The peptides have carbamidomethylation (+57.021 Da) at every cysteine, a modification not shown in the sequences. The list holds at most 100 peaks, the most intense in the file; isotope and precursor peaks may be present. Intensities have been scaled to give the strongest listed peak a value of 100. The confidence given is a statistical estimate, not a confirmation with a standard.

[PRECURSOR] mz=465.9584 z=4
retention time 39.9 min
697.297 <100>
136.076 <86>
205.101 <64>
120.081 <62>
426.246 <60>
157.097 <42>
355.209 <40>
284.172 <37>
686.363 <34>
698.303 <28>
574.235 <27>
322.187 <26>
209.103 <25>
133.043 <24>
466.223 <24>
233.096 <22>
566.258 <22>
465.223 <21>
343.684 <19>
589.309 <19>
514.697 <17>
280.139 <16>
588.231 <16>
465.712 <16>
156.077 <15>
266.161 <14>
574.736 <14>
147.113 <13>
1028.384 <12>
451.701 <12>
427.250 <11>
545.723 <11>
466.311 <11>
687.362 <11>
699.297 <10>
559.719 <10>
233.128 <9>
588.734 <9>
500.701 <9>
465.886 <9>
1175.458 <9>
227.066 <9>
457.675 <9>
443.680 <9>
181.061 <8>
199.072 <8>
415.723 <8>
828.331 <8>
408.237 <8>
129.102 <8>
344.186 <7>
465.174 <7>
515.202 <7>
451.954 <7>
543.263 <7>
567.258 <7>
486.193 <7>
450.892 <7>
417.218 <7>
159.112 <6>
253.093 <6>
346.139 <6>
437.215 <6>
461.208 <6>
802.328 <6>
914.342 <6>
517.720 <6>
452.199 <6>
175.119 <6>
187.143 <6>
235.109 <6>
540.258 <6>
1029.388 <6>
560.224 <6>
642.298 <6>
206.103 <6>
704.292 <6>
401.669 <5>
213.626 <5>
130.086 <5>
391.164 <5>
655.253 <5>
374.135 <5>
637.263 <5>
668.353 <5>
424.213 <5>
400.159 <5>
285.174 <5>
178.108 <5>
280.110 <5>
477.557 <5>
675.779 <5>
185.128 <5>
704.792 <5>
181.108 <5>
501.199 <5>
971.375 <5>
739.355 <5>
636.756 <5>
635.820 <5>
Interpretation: (pyro)-QDFCK(gg)DHFPYAAHK, confident, 99%
Modified residues: cyclisation to pyroglutamate on the N-terminus and a diglycine remnant of ubiquitin on K5 | Chemical formula: C84H113N23O24S | Share of listed intensity explained: 46% | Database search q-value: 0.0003 | From protein: AN1-type zinc finger protein 2A (ZFAND2A, Q8N6M9) | Protein's organism: Homo sapiens
Ion assignments:
120.081,imm(F)
129.102,y1-H2O
130.086,y1-NH3
133.043,imm(C(cam))
136.076,imm(Y)
147.113,y1
178.108,y3^2
199.072,a2
213.626,y4^2
227.066,b2
266.161,y2-H2O
280.139,AAH internal
284.172,y2
285.174,y2 13C
343.684,y6^2
344.186,y6^2 13C
346.139,a3
355.209,y3
374.135,b3
400.159,DHF internal
408.237,y4-H2O
417.218,y7^2
426.246,y4
427.250,y4 13C
514.697,b7^2
515.202,b7^2 13C
540.258,PYAAH internal
543.263,y9^2
588.231,b8^2
588.734,b8^2 13C
589.309,y5
636.756,b9^2
637.263,b9^2 13C
642.298,K(gg)DHF internal
655.253,CK(gg)DH internal
686.363,y6
687.362,y6 13C
1028.384,b7
1029.388,b7 13C
1175.458,b8

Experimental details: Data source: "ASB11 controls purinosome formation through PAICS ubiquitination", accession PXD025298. The sample under study is from Homo sapiens. Recorded for this sample: material: kidney cells; treatment: proteasome inhibitor MG132; dose: 1 mM; time: 16 hours; medium: SILAC DMEM with 10% dialyzed fetal bovine serum; extract: K-ε-GG ubiquitin remnant peptide enrichment; method: SILAC (heavy Arg10/Lys6 vs light), Orbitrap Elite; silac mix: ASB11 overexpression (heavy) vs empty vector (light). Cleaved with trypsin. Tandem mass spectra were obtained by HCD.